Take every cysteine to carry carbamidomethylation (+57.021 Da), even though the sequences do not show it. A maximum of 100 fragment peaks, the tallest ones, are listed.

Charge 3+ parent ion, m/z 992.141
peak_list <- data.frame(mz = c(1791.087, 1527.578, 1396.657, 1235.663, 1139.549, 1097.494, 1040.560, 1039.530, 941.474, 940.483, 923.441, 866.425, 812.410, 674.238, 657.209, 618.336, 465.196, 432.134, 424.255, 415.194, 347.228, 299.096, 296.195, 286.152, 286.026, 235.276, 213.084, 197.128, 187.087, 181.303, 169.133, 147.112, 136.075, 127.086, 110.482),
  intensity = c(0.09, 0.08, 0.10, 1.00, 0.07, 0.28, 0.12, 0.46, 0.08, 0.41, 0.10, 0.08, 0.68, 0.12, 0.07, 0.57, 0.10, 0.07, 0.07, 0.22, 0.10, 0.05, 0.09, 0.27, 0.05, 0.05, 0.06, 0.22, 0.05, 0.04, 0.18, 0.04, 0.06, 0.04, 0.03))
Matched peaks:
147.112  y1 +K
347.228  y3 +SL
812.410  y8
940.483  y9 +Q
1039.530  y10 +V
1235.663  y12 +PV
618.336  y12++
286.152  b2 +VW
415.194  b3 +E
923.441  y9-NH3
169.133  int(PV-CO)
197.128  int(PV)
296.195  int(PVV)
424.255  int(PVVQ)
432.134  int(SDND)
136.075  Imm-Y
Sequences that fit:
1) VWEYSSSIQNSDNDLPVVQGSSSFSLK at M+1 | 0.85
2) other | 0.15
Modified residues: none; Chemical formula: C130H197N33O47; Backbone bonds with an ion: 8 of 26; Source protein: Tripartite motif-containing protein 29 (TRIM29, Q14134); Location: 516-542

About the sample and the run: The analysed material came from Homo sapiens. The sample was digested using trypsin. Ion dissociation was performed by HCD.